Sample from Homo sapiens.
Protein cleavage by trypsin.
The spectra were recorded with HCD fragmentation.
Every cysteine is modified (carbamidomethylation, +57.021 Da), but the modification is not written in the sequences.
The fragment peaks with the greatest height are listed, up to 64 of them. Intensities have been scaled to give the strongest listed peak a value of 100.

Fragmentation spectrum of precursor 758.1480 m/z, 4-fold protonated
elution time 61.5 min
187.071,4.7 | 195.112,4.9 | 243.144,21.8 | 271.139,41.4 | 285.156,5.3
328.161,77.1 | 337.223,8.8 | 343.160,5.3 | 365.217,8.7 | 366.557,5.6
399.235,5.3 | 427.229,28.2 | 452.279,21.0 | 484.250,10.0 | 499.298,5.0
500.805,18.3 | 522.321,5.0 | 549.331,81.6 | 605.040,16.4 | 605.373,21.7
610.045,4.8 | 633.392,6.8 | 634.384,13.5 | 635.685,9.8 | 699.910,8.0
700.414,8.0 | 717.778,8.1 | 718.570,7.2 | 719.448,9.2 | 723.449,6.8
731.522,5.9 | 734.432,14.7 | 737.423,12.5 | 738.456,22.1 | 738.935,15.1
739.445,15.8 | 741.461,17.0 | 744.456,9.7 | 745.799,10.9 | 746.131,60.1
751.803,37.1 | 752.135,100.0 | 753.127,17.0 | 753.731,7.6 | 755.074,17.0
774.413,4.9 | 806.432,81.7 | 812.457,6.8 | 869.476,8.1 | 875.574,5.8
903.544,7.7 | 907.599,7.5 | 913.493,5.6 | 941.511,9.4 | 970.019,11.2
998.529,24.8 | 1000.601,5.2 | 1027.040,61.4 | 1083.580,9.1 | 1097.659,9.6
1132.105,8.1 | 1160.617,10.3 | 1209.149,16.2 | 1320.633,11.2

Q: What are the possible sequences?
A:
- [+43.0058]-GGLGVGEPGPLGGGGSGGPQMGLPPPPPALRPR - confident

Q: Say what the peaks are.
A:
mz,ion
903.544,y8
452.279,y8^2+
1000.601,y9
500.805,y9^2+
1097.659,y10
549.331,y10^2+
366.557,y10^3+
634.384,y12^2+
699.910,y13^2+
812.457,y15^2+
869.476,y17^2+
941.511,y19^2+
970.019,y20^2+
998.529,y21^2+
1027.040,y22^2+
1083.580,y23^2+
1132.105,y24^2+
755.074,y24^3+
1160.617,y25^2+
1209.149,y26^2+
806.432,y26^3+
271.139,b3
328.161,b4
427.229,b5
484.250,b6
243.144,a3
399.235,a5
187.071,GE internal
195.112,PP internal
285.156,LGGG internal
343.160,GVGE internal
365.217,PGPL internal
700.414,y13^2+ M+1

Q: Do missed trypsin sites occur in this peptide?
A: No missed cleavages.

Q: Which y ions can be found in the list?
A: y8, y9, y10, y12, y13, y15, y17, y19, y20, y21, y22, y23, y24, y25 and y26.